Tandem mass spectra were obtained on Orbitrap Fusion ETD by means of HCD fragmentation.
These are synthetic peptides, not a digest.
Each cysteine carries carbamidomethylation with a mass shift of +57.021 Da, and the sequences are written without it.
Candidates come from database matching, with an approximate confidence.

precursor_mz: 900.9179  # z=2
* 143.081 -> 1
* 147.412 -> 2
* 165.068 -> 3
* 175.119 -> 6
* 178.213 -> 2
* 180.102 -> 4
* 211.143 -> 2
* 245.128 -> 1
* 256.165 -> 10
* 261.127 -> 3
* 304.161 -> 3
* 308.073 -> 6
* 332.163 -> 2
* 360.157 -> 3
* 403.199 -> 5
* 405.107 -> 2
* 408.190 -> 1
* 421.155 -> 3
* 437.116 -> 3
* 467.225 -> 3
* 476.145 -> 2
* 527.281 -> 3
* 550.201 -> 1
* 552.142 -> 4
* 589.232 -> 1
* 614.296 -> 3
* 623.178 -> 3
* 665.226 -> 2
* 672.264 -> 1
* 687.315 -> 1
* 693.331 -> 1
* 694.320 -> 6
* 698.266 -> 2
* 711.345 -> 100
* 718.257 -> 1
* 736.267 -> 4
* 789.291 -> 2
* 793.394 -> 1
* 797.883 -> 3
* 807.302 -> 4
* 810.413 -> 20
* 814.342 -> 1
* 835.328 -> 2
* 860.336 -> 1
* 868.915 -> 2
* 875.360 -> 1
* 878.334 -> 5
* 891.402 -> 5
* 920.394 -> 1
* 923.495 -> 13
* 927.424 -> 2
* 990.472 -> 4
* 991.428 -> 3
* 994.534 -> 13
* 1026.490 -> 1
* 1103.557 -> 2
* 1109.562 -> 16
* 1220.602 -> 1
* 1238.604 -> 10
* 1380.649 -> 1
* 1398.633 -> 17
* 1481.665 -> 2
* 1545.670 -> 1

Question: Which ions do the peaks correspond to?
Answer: 175.119 (y1); 304.161 (y2); 467.225 (y3); 614.296 (y4); 711.345 (y5); 810.413 (y6); 923.495 (y7); 994.534 (y8); 1109.562 (y9); 1238.604 (y10); 1398.633 (y11); 1545.670 (y12); 143.081 (b2); 256.165 (b3); 403.199 (b4); 807.302 (b7); 878.334 (b8); 991.428 (b9); 693.331 (y5-18); 694.320 (y5-17); 793.394 (y6-17); 1220.602 (y10-18); 1481.665 (y12-64); 789.291 (b7-18); 814.342 (b8-64); 927.424 (b9-64); 1026.490 (b10-64); 868.915 (precursor-64^2+); 245.128 (int(PF)); 261.127 (int(LM(+15.99))); 308.073 (int(M(+15.99)C)); 332.163 (int(ALM(+15.99))); 405.107 (int(CED)); 408.190 (int(PFY)); 421.155 (int(LM(+15.99)C)); 437.116 (int(M(+15.99)CE)); 476.145 (int(CEDA)); 550.201 (int(LM(+15.99)CE)); 552.142 (int(M(+15.99)CED))

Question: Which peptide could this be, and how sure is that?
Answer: AALM(+15.99)CEDALVPFYER (secure)

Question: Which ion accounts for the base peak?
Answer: m/z 711.345 = y5; the last 5 residues (PFYER), charge 1+.

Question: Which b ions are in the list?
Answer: b2, b3, b4, b7, b8 and b9.

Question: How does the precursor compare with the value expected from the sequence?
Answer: Computed m/z 900.9184, giving -0.6 ppm error.

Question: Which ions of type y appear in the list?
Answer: y1, y2, y3, y4, y5, y6, y7, y8, y9, y10, y11 and y12.